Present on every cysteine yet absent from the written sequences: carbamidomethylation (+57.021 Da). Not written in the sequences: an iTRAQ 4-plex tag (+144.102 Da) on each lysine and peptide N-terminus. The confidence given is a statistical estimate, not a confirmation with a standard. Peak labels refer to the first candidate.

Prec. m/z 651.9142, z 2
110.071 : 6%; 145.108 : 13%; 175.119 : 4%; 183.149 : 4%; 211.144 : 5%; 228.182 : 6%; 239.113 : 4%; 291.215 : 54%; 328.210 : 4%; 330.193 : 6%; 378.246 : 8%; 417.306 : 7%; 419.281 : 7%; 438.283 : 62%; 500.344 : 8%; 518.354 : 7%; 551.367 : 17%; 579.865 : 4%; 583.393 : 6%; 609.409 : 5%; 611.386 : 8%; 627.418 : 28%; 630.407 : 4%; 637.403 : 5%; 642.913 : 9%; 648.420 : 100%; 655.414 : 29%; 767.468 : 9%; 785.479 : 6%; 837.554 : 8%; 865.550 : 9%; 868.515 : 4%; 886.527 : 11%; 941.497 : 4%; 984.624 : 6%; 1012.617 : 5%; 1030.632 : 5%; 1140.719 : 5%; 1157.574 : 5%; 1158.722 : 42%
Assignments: y_1+ +K at 291.215, y_2+ +F at 438.283, y_3+ +L at 551.367, y_4+ +P at 648.420, y_5+ +H at 785.479, y_6+ +T at 886.527, b_1+ +K at 417.306, b_2+ +T at 518.354, b_3+ +H at 655.414, b_5+ +PL at 865.550, b_6+ +F at 1012.617, y_4-H2O+ at 630.407, y_6-H2O+ at 868.515, b_2-H2O+ at 500.344, b_3-H2O+ at 637.403, a_3+ at 627.418, a_5+ at 837.554, a_6+ at 984.624, precursor-H2O++ at 642.913, internal PL-CO at 183.149, internal PL at 211.144, internal TH at 239.113, Imm-H at 110.071, intact tag at 145.108
Top candidate: KTHPLFK (firm, 99%)
Modifications: only the fixed ones; Molecular formula: C54[13C]9H103N14[15N]3O12; Theoretical neutral mass: 1301.8185 Da; Matched intensity: 76%; Residues whose order the peaks leave open: none

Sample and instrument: The analysed material came from Mus musculus. Digestion was done with trypsin. Spectra from Q Exactive.